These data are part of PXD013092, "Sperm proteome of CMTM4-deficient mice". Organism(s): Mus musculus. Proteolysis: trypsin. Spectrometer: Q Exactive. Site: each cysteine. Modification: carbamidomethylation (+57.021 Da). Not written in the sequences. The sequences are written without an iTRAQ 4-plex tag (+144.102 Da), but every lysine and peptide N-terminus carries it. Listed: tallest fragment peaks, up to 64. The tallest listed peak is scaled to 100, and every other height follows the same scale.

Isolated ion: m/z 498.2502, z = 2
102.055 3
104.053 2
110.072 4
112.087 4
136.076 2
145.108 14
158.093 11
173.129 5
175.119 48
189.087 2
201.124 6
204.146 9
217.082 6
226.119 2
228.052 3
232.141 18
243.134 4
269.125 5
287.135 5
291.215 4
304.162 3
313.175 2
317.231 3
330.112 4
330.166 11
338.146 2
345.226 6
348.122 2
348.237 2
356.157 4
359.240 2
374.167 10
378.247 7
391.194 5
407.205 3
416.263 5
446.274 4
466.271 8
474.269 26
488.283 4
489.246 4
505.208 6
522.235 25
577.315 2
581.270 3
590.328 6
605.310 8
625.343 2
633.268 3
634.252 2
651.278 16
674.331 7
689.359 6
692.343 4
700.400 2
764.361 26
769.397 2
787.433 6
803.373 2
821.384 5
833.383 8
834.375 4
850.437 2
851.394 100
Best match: SLEMSER - 0.99
Mods: only the fixed ones
Precursor mass error: -1.7 ppm
Matched intensity: 58%
Backbone bonds with an ion: 6 of 6
Protein: cAMP-dependent protein kinase type II-alpha regulatory subunit (Prkar2a, P12367)
Protein positions: 261-267
Taxon: Mus musculus
Neutral mass: 994.486 Da
Order not fixed by the main ion series: none
Explained peaks:
102.055 3 Imm-E
104.053 2 Imm-M
110.072 4 n/a
112.087 4 Imm-R-NH3
136.076 2 n/a
145.108 14 whole tag
158.093 11 y1-NH3
173.129 5 n/a
175.119 48 y1
189.087 2 SE-CO internal
201.124 6 n/a
204.146 9 a1
217.082 6 SE internal
226.119 2 n/a
228.052 3 n/a
232.141 18 b1
243.134 4 LE internal
269.125 5 n/a
287.135 5 y2-NH3
291.215 4 n/a
304.162 3 y2
313.175 2 n/a
317.231 3 a2
330.112 4 EMS-H2O internal
330.166 11 n/a
338.146 2 n/a
345.226 6 b2
348.122 2 EMS internal
348.237 2 n/a
356.157 4 n/a
359.240 2 n/a
374.167 10 y3-NH3
378.247 7 n/a
391.194 5 y3
407.205 3 n/a
416.263 5 n/a
446.274 4 a3
466.271 8 n/a
474.269 26 b3
488.283 4 n/a
489.246 4 p-H2O^2+
505.208 6 y4-NH3
522.235 25 y4
577.315 2 a4
581.270 3 n/a
590.328 6 n/a
605.310 8 b4
625.343 2 n/a
633.268 3 y5-H2O
634.252 2 y5-NH3
651.278 16 y5
674.331 7 b5-H2O
689.359 6 n/a
692.343 4 b5
700.400 2 n/a
764.361 26 y6
769.397 2 n/a
787.433 6 n/a
803.373 2 b6-H2O
821.384 5 b6
833.383 8 n/a
834.375 4 n/a
850.437 2 n/a
851.394 100 n/a